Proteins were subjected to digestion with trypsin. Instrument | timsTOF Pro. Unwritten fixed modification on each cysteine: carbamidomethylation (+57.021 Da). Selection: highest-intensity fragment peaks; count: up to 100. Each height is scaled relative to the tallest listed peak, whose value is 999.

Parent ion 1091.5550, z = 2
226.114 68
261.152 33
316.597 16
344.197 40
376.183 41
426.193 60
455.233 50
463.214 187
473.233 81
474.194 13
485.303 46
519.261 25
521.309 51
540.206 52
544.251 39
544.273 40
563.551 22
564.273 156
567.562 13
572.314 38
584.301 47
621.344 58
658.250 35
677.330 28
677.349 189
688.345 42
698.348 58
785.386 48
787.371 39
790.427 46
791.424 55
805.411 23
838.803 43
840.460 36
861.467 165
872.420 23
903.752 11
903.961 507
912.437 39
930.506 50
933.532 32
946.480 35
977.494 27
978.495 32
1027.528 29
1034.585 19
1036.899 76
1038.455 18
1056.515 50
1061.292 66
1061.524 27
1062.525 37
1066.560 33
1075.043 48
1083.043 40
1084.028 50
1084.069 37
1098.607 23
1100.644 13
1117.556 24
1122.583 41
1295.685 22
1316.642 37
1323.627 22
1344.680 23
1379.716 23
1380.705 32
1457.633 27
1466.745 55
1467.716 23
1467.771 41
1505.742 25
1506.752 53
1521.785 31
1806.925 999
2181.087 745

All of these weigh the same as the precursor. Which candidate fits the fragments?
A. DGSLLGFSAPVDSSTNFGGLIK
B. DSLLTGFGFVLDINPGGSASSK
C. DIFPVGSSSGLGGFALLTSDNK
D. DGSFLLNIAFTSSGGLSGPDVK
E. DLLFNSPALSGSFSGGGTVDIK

DIFPVGSSSGLGGFALLTSDNK (C).

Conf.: 99%
Assignments: [(261.152, "y2 +NK"), (463.214, "y4 +SD"), (564.273, "y5 +T"), (677.349, "y6 +L"), (790.427, "y7 +L"), (861.467, "y8 +A"), (1122.583, "y11 +GGF"), (1379.716, "y14 +SGL"), (1466.745, "y15 +S"), (903.961, "y19 2+"), (977.494, "y20 2+ +F"), (376.183, "b3 +DIF"), (473.233, "b4 +P"), (572.314, "b5 +V"), (1117.556, "b12"), (1505.742, "b16"), (1806.925, "b19 +LTS"), (455.233, "b4-H2O"), (698.348, "b7-H2O"), (785.386, "b8-H2O"), (872.420, "b9-H2O"), (1083.043, "parent-NH3 2+"), (344.197, "int. FPV")]